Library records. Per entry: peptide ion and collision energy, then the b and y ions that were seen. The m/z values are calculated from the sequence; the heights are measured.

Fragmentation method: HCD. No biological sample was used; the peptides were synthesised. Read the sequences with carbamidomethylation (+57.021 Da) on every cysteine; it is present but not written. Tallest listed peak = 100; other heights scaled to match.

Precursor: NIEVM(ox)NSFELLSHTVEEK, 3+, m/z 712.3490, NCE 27
(147.113,10) (y1)
(228.134,42) (b2)
(357.177,21) (b3)
(766.883,18) (y13(2+))
(829.405,17) (y7)
(840.401,31) (y14(2+))
(889.935,35) (y15(2+))
(942.489,12) (y8)
(954.456,100) (y16(2+))
(1055.573,9) (y9)

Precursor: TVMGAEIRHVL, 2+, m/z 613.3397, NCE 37
(132.102,8) (y1)
(201.123,50) (b2)
(231.170,5) (y2)
(513.282,9) (y9(2+))
(524.330,7) (y4)
(637.414,27) (y5)
(766.457,13) (y6)
(837.494,14) (y7)
(894.516,78) (y8)
(1025.556,100) (y9)

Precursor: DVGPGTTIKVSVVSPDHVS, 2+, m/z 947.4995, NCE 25
(215.103,2) (b2)
(272.124,2) (b3)
(342.177,12) (y3)
(426.198,1) (b5)
(527.246,4) (b6)
(554.257,25) (y5)
(628.294,3) (b7)
(641.289,28) (y6)
(740.357,9) (y7)
(741.378,7) (b8)
(811.941,27) (y16(2+))
(839.426,4) (y8)
(840.452,54) (y17(2+))
(845.444,87) (b17(2+))
(869.473,3) (b9)
(889.986,30) (y18(2+))
(894.978,100) (b18(2+))
(926.458,14) (y9)
(968.541,11) (b10)
(1025.526,9) (y10)
(1055.573,3) (b11)
(1153.621,11) (y11)
(1154.642,8) (b12)
(1253.710,11) (b13)
(1266.705,5) (y12)
(1340.742,10) (b14)
(1367.753,4) (y13)
(1552.822,2) (b16)

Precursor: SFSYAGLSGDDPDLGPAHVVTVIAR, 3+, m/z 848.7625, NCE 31
(175.119,9) (y1)
(235.108,24) (b2)
(246.156,5) (y2)
(322.140,24) (b3)
(359.240,8) (y3)
(447.780,3) (y8(2+))
(458.309,2) (y4)
(531.825,8) (y10(2+))
(556.240,5) (b5)
(559.356,9) (y5)
(560.335,14) (y11(2+))
(613.262,5) (b6)
(616.877,19) (y12(2+))
(658.425,14) (y6)
(674.391,4) (y13(2+))
(722.917,100) (y14(2+))
(726.346,3) (b7)
(757.493,11) (y7)
(780.431,21) (y15(2+))
(813.378,2) (b8)
(837.944,7) (y16(2+))
(866.455,40) (y17(2+))
(870.399,4) (b9)
(894.552,11) (y8)
(909.971,69) (y18(2+))
(965.589,2) (y9)
(966.513,14) (y19(2+))
(995.024,47) (y20(2+))
(1030.542,28) (y21(2+))
(1062.642,22) (y10)
(1112.074,4) (y22(2+))
(1119.663,29) (y11)
(1155.590,5) (y23(2+))
(1232.747,9) (y12)
(1347.774,2) (y13)
(1444.827,10) (y14)

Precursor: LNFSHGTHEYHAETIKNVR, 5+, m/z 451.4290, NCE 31
(175.119,29) (y1)
(228.134,23) (b2)
(258.666,14) (y4(2+))
(274.187,19) (y2)
(315.208,10) (y5(2+))
(356.537,14) (y9(3+))
(365.732,28) (y6(2+))
(388.230,85) (y3)
(410.891,22) (y10(3+))
(430.253,3) (y7(2+))
(465.772,38) (y8(2+))
(499.592,20) (y12(3+))
(512.236,10) (b9(2+))
(516.325,100) (y4)
(533.274,8) (y13(3+))
(534.301,75) (y9(2+))
(552.281,47) (y14(3+))
(597.968,69) (y15(3+))
(615.833,55) (y10(2+))
(626.978,82) (y16(3+))
(629.409,25) (y5)
(676.001,12) (y17(3+))
(680.354,38) (y11(2+))
(730.457,39) (y6)
(748.884,21) (y12(2+))
(799.408,9) (y13(2+))
(827.918,44) (y14(2+))
(859.500,37) (y7)
(930.537,43) (y8)
(1067.596,8) (y9)
(1230.659,3) (y10)

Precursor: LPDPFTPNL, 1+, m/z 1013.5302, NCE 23
(211.144,1) (b2)
(246.145,1) (y2)
(326.171,3) (b3)
(343.198,15) (y3)
(423.224,1) (b4)
(444.245,8) (y4)
(570.292,8) (b5)
(671.340,100) (b6)
(688.366,45) (y6)
(768.393,1) (b7)
(803.393,7) (y7)
(882.436,10) (b8)
(900.446,12) (y8)

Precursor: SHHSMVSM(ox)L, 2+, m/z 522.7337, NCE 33
(132.102,53) (y1)
(225.098,100) (b2)
(279.137,25) (y2)
(290.618,10) (b5(2+))
(340.153,17) (b6(2+))
(362.157,60) (b3)
(366.169,16) (y3)
(383.669,28) (b7(2+))
(449.189,44) (b4)
(457.186,18) (b8(2+))
(580.230,48) (b5)
(679.298,52) (b6)
(766.330,24) (b7)
(820.369,6) (y7)
(913.365,20) (b8)

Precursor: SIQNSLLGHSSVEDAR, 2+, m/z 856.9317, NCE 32
(175.119,10) (y1)
(201.123,15) (b2)
(246.156,97) (y2)
(329.182,14) (b3)
(361.183,8) (y3)
(443.225,10) (b4)
(450.712,5) (y8(2+))
(479.223,3) (y9(2+))
(490.226,7) (y4)
(530.257,14) (b5)
(535.765,4) (y10(2+))
(589.294,4) (y5)
(592.307,3) (y11(2+))
(635.823,6) (y12(2+))
(643.341,4) (b6)
(676.326,13) (y6)
(692.844,10) (y13(2+))
(756.425,2) (b7)
(756.874,18) (y14(2+))
(763.358,38) (y7)
(813.416,4) (y15(2+))
(900.417,32) (y8)
(950.505,6) (b9)
(957.438,100) (y9)
(1037.537,3) (b10)
(1070.522,60) (y10)
(1124.569,2) (b11)
(1183.607,19) (y11)
(1223.638,1) (b12)
(1270.639,16) (y12)
(1352.680,2) (b13)
(1384.682,21) (y13)
(1467.707,10) (b14)
(1512.740,5) (y14)

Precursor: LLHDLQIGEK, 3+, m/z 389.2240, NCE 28
(147.113,37) (y1)
(167.092,1) (y3(2+))
(182.621,1) (b3(2+))
(223.634,5) (y4(2+))
(227.175,1) (b2)
(240.134,19) (b4(2+))
(276.155,10) (y2)
(287.663,1) (y5(2+))
(296.676,3) (b5(2+))
(333.177,100) (y3)
(360.706,11) (b6(2+))
(364.234,12) (b3)
(417.248,1) (b7(2+))
(446.261,80) (y4)
(470.248,24) (y8(2+))
(479.261,61) (b4)
(526.790,17) (y9(2+))
(574.320,7) (y5)
(592.345,32) (b5)
(687.404,4) (y6)
(720.404,29) (b6)
(802.430,11) (y7)
(939.489,1) (y8)

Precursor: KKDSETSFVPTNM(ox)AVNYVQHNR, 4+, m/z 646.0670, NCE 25
(129.102,2) (b2(2+))
(175.119,1) (y1)
(257.197,1) (b2)
(289.162,1) (y2)
(345.177,1) (b6(2+))
(372.224,1) (b3)
(388.693,1) (b7(2+))
(408.709,1) (y6(2+))
(426.221,2) (y3)
(462.227,9) (b8(2+))
(511.761,22) (b9(2+))
(520.584,38) (y13(3+))
(550.783,1) (y9(2+))
(553.607,3) (y14(3+))
(554.279,4) (y4)
(560.288,1) (b10(2+))
(588.299,1) (b5)
(589.286,1) (b16(3+))
(610.812,1) (b11(2+))
(624.301,1) (y10(2+))
(653.348,1) (y5)
(667.833,1) (b12(2+))
(681.323,4) (y11(2+))
(689.346,2) (b6)
(731.846,4) (y12(2+))
(737.348,2) (y19(3+))
(741.351,1) (b13(2+))
(776.378,3) (b7)
(776.869,1) (b14(2+))
(780.373,100) (y13(2+))
(816.411,1) (y6)
(829.907,4) (y14(2+))
(883.425,1) (b16(2+))
(903.441,1) (y15(2+))
(923.447,11) (b8)
(930.454,2) (y7)
(946.957,1) (y16(2+))
(964.957,1) (b17(2+))
(1022.515,13) (b9)
(1029.522,1) (y8)
(1100.560,1) (y9)

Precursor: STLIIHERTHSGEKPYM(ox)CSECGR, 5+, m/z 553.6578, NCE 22
(189.087,100) (b2)
(196.589,3) (y3(2+))
(232.140,6) (y2)
(302.171,6) (b3)
(392.171,31) (y3)
(415.255,4) (b4)
(521.214,19) (y4)
(526.211,9) (y13(3+))
(594.828,5) (b10(2+))
(608.246,5) (y5)
(700.628,7) (y17(3+))
(745.297,5) (y12(2+))
(746.314,10) (y18(3+))
(748.689,6) (b19(3+))
(768.276,4) (y6)
(784.009,7) (y19(3+))
(788.813,5) (y13(2+))
(791.704,5) (b20(3+))

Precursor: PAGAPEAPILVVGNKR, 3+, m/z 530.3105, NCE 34
(169.097,24) (b2)
(175.119,15) (y1)
(226.119,42) (b3)
(237.643,2) (y4(2+))
(287.177,12) (y5(2+))
(297.156,40) (b4)
(303.214,3) (y2)
(336.711,9) (y6(2+))
(393.253,10) (y7(2+))
(394.208,3) (b5)
(417.257,6) (y3)
(449.795,1) (y8(2+))
(474.278,62) (y4)
(498.322,35) (y9(2+))
(523.251,22) (b6)
(533.840,22) (y10(2+))
(573.347,100) (y5)
(594.288,92) (b7)
(598.362,3) (y11(2+))
(646.888,60) (y12(2+))
(672.415,93) (y6)
(682.406,5) (y13(2+))
(691.341,5) (b8)
(710.917,6) (y14(2+))
(746.436,8) (y15(2+))
(785.499,79) (y7)
(804.425,40) (b9)
(898.583,19) (y8)
(917.509,15) (b10)
(995.636,78) (y9)
(1016.578,3) (b11)
(1066.673,14) (y10)
(1195.716,6) (y11)
(1292.769,4) (y12)